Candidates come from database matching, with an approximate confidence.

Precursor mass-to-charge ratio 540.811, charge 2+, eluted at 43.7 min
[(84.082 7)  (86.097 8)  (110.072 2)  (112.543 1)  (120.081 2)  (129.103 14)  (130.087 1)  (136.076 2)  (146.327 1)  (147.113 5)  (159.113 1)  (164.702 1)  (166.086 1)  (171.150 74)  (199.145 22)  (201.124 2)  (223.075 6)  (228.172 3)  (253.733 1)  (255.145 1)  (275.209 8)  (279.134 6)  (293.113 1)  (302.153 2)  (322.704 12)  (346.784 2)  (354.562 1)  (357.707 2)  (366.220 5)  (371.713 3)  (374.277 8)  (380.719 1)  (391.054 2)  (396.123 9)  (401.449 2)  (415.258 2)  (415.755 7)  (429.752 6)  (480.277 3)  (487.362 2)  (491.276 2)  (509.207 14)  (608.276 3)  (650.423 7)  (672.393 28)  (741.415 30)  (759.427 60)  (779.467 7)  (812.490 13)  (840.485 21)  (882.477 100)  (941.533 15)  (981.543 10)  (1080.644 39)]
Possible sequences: {"VVCEYIVKK": 0.99}
Modified residues: none
Calculated monoisotopic mass: 1079.6049 Da
Intensity explained: 52%
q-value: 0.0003
Precursor neutral mass: 1079.607 Da
Order taken from the database: none
Ions assigned: y1 at 147.113; y2 at 275.209; y3 at 374.277; y4 at 487.362; y5 at 650.423; y6 at 779.467; y7 at 882.477; y8 at 981.543; y8(2+) at 491.276; b2 at 199.145; b3 at 302.153; y1-H2O at 129.103; y1-NH3 at 130.087; a2 at 171.150; internal VK at 228.172; internal EY at 293.113; internal CEY at 396.123; internal CEYI at 509.207; Imm-K-NH3 at 84.082; Imm-L/I at 86.097; Imm-Y at 136.076

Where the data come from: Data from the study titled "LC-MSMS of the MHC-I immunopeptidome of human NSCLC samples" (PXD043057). Species sampled: Homo sapiens. Sample details: material: lung tumor tissue; clinical group: non-small cell lung carcinoma; extract: MHC class I immunoprecipitation (W6/32), eluted peptides. The experiment did not involve protease digestion of the sample. Instrument | orbitrap.